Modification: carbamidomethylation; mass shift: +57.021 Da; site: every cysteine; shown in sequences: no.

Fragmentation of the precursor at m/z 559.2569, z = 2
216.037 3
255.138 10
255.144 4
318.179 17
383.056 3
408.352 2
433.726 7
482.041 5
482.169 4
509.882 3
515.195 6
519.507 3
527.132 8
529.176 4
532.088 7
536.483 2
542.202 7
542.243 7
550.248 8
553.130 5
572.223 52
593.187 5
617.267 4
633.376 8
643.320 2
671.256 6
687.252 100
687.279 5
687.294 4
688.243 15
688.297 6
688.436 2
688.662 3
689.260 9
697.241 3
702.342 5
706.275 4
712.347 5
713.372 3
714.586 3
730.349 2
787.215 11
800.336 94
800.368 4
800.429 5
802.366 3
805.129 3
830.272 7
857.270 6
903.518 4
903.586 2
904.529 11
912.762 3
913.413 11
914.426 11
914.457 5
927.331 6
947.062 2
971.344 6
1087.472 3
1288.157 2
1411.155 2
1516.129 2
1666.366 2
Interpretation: GFLIDGY(+79.97)PR
Assignment confidence: confident
Lower-ranked matches: none found
Modifications: phosphorylation on Y7; Elemental formula: C49H73N12O16P; Monoisotopic mass: 1116.5005 Da; Precursor error: -1.1 ppm; Explained intensity: 52%; Bond coverage: 5 of 8; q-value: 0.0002; Residues the ladder does not order: G1-F2, Y7-R9
Marked peaks:
- 515.20: y3
- 572.22: y4
- 687.25: y5
- 800.34: y6
- 913.41: y7
- 318.18: b3
- 255.14: y2-NH3
- 550.25: parent-H2O 2+

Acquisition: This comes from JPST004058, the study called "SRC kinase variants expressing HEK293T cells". Origin (species): Homo sapiens. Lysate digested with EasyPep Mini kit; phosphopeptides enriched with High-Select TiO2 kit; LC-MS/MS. For digestion, trypsin was used.